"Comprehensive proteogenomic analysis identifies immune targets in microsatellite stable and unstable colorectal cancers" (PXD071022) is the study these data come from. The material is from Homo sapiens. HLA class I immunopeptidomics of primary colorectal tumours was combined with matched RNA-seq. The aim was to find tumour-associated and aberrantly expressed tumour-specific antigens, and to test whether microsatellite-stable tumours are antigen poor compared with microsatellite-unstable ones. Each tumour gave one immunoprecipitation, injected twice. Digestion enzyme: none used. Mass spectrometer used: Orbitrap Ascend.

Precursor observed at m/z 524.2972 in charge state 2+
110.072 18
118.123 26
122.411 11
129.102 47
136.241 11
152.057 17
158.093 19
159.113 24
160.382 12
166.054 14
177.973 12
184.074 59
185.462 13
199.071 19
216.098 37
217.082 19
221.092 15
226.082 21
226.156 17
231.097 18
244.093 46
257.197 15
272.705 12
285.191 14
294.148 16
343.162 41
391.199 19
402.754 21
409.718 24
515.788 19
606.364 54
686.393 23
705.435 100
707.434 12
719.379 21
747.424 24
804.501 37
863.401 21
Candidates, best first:
#1 NEVVAIKKM(ox) (prob. 0.99)
Mods: oxidation on M9; Molecular formula: C45H82N12O14S; Monoisotopic mass: 1046.5794 Da; Matched intensity: 44%; Cleavages seen: 5 of 8; Organism: Homo sapiens; Precursor neutral mass: 1046.580 Da; Order not fixed by the main ion series: N1-E2, A5-K7
Annotation:
166.054	y1
294.148	y2
606.364	y5
705.435	y6
804.501	y7
402.754	y7^2+
244.093	b2
343.162	b3
226.082	b2-H2O
216.098	a2
515.788	prec-NH3^2+
257.197	internal KK